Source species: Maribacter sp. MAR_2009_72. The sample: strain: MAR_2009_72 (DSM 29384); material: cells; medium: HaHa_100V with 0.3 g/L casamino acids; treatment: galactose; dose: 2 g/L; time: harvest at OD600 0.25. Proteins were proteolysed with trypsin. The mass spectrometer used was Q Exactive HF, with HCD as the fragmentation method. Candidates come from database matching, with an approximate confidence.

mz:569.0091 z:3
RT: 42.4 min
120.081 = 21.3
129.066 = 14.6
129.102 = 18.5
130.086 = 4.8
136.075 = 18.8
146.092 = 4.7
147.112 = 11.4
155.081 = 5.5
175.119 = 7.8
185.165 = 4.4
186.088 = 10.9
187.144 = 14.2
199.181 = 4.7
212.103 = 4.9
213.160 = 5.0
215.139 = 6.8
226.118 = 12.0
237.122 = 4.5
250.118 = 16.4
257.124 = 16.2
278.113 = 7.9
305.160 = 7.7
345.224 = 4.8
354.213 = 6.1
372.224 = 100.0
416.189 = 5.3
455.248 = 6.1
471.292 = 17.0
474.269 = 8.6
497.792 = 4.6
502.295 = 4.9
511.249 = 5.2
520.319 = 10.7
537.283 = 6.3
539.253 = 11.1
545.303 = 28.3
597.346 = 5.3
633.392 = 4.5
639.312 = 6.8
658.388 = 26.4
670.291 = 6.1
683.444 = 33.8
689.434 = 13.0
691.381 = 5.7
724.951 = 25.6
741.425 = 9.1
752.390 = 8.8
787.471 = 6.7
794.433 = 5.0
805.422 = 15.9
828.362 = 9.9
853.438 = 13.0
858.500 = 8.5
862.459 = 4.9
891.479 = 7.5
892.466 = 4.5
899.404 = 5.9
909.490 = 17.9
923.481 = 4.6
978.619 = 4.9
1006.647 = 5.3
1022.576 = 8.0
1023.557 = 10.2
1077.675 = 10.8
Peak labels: 129.066 [b2+], 129.102 [y1-H2O+], 130.086 [y1-NH3+], 147.112 [y1+], 155.081 [internal PG], 185.165 [internal LV-CO], 186.088 [internal GQ], 187.144 [internal TI-CO], 212.103 [internal PN], 213.160 [internal LV], 215.139 [internal TI], 226.118 [internal PGA], 257.124 [b3+], 354.213 [y4-H2O+], 372.224 [y4+], 455.248 [b9++], 471.292 [y5+], 597.346 [b6+], 683.444 [y7+], 689.434 [y13++], 724.951 [y14++], 891.479 [b9-H2O+], 892.466 [b9-NH3+], 909.490 [b9+], 1022.576 [b10+]
Sequence: AGQALRPNTILVVPGAK
Assignment confidence: 0.99
Close rivals: n/a
Modifications: none
Molecular formula: C76H133N23O21
Matched intensity: 51%
Backbone bonds with an ion: 9 of 16
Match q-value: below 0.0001
Neutral mass: 1704.005 Da
Residues whose order the peaks leave open: A1-G2, L5-R6, P7-T9, L11-V12, P14-A16